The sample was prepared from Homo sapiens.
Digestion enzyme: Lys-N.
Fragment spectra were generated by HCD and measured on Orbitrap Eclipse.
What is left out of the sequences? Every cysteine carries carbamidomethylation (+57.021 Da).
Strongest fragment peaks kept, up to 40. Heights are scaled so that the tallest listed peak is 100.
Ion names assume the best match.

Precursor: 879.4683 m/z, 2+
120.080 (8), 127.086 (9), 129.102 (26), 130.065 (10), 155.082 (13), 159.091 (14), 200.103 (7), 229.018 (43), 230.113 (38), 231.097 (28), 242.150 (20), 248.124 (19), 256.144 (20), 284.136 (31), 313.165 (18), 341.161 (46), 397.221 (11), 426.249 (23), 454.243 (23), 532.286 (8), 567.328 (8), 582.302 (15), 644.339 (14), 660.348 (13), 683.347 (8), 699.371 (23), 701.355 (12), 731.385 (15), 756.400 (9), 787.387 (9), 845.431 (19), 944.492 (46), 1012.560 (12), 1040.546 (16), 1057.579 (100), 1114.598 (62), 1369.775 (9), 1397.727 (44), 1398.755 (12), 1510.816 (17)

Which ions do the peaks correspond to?
b10 (1057.58), b11 (1114.60), b9 (944.49), internal GPW (341.16), b13 (1397.73), y2-H2O (230.11), y2-NH3 (231.10), internal IGPW (454.24), b13++ (699.37), internal IQ (242.15), b8 (845.43), y2 (248.12), b14 (1510.82), b10-NH3 (1040.55), b7 (731.39), y5 (644.34), immonium W (159.09), b6 (660.35), internal GP (155.08), y6 (701.36), internal PWI (397.22), internal GP-CO (127.09), immonium F (120.08), b5 (532.29), y6-H2O (683.35), internal AQ (200.10)

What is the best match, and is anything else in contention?
KQFGAQANVIGPWIQT
Chance of being right: 99%
Not ruled out: none

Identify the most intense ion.
That's b10 at m/z 1057.579, in other words the first 10 residues (KQFGAQANVI), charge 1+.